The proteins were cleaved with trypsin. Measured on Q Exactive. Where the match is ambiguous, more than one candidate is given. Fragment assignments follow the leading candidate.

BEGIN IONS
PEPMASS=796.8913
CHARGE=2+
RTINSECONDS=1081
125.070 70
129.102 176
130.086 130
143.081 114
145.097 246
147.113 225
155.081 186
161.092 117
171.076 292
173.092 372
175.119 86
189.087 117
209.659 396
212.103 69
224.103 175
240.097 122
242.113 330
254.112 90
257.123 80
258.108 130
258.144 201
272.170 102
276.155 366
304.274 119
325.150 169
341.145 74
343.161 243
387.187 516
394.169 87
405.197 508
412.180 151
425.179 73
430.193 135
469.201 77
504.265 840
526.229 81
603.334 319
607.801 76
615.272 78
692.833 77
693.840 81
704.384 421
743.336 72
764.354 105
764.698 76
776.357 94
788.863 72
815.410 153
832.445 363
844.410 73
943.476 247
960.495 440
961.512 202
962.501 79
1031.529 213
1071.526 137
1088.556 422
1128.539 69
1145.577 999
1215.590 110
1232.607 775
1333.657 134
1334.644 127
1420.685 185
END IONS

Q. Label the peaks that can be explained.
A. 1145.58 = y11, 504.27 = y4, 1232.61 = y12, 387.19 = y3-H2O, 405.20 = y3, 960.50 = y8, 1088.56 = y10, 704.38 = y6, 173.09 = b2, 276.16 = y2, 832.45 = y7, 242.11 = b3-H2O, 603.33 = y5, 171.08 = int TS-H2O, 943.48 = y8-NH3, 145.10 = a2, 343.16 = b4-H2O, 147.11 = y1, 1031.53 = y9, 258.14 = y2-H2O, 155.08 = b2-H2O, 1420.69 = y14, 129.10 = y1-H2O, 815.41 = y7-NH3, 430.19 = b5-H2O, 1333.66 = y13, 130.09 = y1-NH3, 161.09 = int TS-CO, 189.09 = int TS, 1215.59 = y12-NH3, 257.12 = int QQ, 615.27 = b8-H2O, 607.80 = y12-H2O++, 743.34 = b9-H2O

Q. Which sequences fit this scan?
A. ATSTSGGAQQTVVEEK
How sure: 99%

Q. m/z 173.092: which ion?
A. Identity of m/z 173.092: b2 - the first 2 residues (AT), charge 1+.

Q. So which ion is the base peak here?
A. That's y11 at m/z 1145.577, in other words the last 11 residues (GGAQQTVVEEK), charge 1+.